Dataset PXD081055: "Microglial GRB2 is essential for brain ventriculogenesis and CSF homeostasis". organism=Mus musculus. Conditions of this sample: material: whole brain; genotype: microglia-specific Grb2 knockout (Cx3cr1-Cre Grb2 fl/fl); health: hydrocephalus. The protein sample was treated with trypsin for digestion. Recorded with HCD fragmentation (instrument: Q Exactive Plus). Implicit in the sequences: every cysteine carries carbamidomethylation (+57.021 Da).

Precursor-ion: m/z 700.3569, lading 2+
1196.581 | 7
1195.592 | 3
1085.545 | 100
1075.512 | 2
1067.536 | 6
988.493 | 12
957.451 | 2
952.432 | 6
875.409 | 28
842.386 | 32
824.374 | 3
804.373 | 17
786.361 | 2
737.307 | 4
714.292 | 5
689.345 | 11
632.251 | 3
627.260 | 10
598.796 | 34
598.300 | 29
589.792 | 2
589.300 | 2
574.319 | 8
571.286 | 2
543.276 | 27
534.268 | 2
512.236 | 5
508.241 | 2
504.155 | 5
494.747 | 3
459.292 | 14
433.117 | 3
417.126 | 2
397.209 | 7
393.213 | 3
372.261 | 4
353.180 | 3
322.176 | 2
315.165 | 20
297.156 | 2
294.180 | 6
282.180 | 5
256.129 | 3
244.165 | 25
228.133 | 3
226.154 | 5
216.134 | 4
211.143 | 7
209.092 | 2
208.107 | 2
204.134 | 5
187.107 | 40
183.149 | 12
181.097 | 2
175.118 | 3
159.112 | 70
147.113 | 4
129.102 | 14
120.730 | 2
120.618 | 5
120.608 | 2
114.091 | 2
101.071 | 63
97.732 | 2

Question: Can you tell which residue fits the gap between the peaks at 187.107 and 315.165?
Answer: Gap 128.058: glutamine (Q), residue mass 128.059.

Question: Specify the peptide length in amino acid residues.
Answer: It has 13 residues.

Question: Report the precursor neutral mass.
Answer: Evaluating 2 × (m/z − 1.00728) gives 1398.699 Da.

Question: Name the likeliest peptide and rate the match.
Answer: SVQPLADDDSKPK (very strong, 99%)

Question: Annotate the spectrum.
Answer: 101.071 imm. Q, 129.102 y(1)-18, 147.113 y(1), 159.112 a(2), 183.149 internal-PL-28, 187.107 b(2), 211.143 internal-PL, 216.134 internal-SK, 226.154 y(2)-18, 228.133 internal-VQ, 244.165 y(2), 282.180 internal-PLA, 297.156 b(3)-18, 315.165 b(3), 372.261 y(3), 397.209 internal-PLAD, 417.126 internal-ADDD, 433.117 internal-DDDS, 459.292 y(4), 494.747 y(9)^2, 512.236 internal-PLADD, 534.268 y(10)-18^2, 543.276 y(10)^2, 574.319 y(5), 598.300 y(11)-18^2, 598.796 y(11)-17^2, 627.260 internal-PLADDD, 689.345 y(6), 786.361 y(7)-18, 804.373 y(7), 875.409 y(8), 988.493 y(9), 1067.536 y(10)-18, 1085.545 y(10), 1195.592 y(11)-18, 1196.581 y(11)-17

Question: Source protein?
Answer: Dual specificity calcium/calmodulin-dependent 3',5'-cyclic nucleotide phosphodiesterase 1B (Pde1b, Q01065), residues 442 to 454.

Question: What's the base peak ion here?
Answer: m/z 1085.545 is identified as y(10), representing the last 10 residues (PLADDDSKPK), charge 1+.

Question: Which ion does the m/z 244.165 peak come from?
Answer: For m/z 244.165, the assignment is y(2): the last 2 residues (PK), charge 1+.

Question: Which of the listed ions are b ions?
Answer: b2 and b3.